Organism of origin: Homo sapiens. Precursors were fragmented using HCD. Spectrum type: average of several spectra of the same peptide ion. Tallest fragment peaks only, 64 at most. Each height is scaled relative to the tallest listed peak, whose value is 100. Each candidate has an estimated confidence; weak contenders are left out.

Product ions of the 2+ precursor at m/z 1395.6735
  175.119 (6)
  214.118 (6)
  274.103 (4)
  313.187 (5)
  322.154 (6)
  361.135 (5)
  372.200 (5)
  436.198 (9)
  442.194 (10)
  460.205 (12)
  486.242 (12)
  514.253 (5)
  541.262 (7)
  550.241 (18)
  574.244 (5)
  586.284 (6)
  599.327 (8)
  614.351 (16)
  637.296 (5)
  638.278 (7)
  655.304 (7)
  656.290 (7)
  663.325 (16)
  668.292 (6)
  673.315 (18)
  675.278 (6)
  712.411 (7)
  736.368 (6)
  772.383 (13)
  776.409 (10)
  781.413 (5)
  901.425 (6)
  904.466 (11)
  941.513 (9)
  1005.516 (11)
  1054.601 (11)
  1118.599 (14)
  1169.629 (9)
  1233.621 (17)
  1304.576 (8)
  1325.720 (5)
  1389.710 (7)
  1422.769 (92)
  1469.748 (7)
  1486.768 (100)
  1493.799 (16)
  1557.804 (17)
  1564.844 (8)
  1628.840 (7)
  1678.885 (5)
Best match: VSTGDVNVEM[Oxidation]NAAPGVDLTQLLNNM[Oxidation]R
Probability: 99%
Modified residues: oxidation on M10 and oxidation on M25
Theoretical neutral mass: 2789.3324 Da
Bonds covered: 18 of 25
From protein: Keratin, type I cytoskeletal 10 (KRT10, P13645)
Taxon: Homo sapiens
Residues the ladder does not order: V1-D5, V6-N7, M10-N11, G15-V16
Assignments:
  175.119 y1
  322.154 y2
  436.198 y3
  550.241 y4
  663.325 y5
  776.409 y6
  904.466 y7
  1005.516 y8
  1118.599 y9
  1233.621 y10
  1389.710 y12
  1486.768 y13
  1557.804 y14
  1628.840 y15
  460.205 b5
  673.315 b7
  772.383 b8
  901.425 b9
  1304.576 b13
  372.200 y3-CH4SO
  486.242 y4-CH4SO
  599.327 y5-CH4SO
  712.411 y6-CH4SO
  941.513 y8-CH4SO
  1054.601 y9-CH4SO
  1169.629 y10-CH4SO
  1325.720 y12-CH4SO
  1422.769 y13-CH4SO
  1469.748 y13-NH3
  1493.799 y14-CH4SO
  1564.844 y15-CH4SO
  1678.885 y16-CH4SO
  442.194 b5-H2O
  541.262 b6-H2O
  655.304 b7-H2O
  656.290 b7-NH3
  214.118 int. VN
  274.103 int. TGD
  313.187 int. VNV
  361.135 int. STGD